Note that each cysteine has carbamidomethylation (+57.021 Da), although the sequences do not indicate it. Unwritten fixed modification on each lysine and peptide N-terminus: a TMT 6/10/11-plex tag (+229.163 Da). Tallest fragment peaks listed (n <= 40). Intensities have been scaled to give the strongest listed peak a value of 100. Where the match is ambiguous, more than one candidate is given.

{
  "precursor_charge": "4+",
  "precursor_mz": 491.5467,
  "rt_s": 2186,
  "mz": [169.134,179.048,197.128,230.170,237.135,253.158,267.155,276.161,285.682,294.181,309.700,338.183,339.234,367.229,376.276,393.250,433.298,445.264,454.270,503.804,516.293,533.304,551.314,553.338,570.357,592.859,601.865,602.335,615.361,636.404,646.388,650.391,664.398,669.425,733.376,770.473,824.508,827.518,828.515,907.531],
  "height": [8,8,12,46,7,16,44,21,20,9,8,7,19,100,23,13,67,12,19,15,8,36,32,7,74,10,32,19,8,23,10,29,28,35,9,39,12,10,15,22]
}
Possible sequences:
- HPSLPPVVHTVHGK [0.99]
Modifications: only the fixed ones; Calculated monoisotopic mass: 1962.1569 Da; Error: +0.4 ppm; Explained intensity: 88%; Bonds covered: 12 of 13; From protein: Liver carboxylesterase 1 (Ces1, Q8VCC2); Species: Mus musculus; Neutral mass: 1962.158 Da; Peptide ends: one end was not made by the enzyme
Identified fragments: 376.276 y1 | 433.298 y2 | 570.357 y3 | 285.682 y3^2 | 669.425 y4 | 770.473 y5 | 907.531 y6 | 454.270 y6^2 | 503.804 y7^2 | 553.338 y8^2 | 601.865 y9^2 | 650.391 y10^2 | 367.229 b1 | 551.314 b3 | 276.161 b3^2 | 664.398 b4 | 445.264 y6-H2O^2 | 592.859 y9-H2O^2 | 533.304 b3-H2O | 267.155 b3-H2O^2 | 646.388 b4-H2O | 339.234 a1 | 636.404 a4 | 169.134 internal PV-CO | 197.128 internal PV | 237.135 internal VH | 294.181 internal PPV | 338.183 internal VHT | 393.250 internal PPVV | 230.170 intact tag

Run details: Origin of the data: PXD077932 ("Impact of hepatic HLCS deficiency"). The sample comes from Mus musculus. Conditions of this sample: run type: fraction series; material: liver; genotype: Hlcs floxed; time: 24 h fasted; tmt mix: eGFP-injected control and iCre-injected Hlcs liver knockout; fraction: 9. Digested with trypsin. Peptides were fragmented with HCD and the spectra were recorded on Orbitrap Fusion Lumos.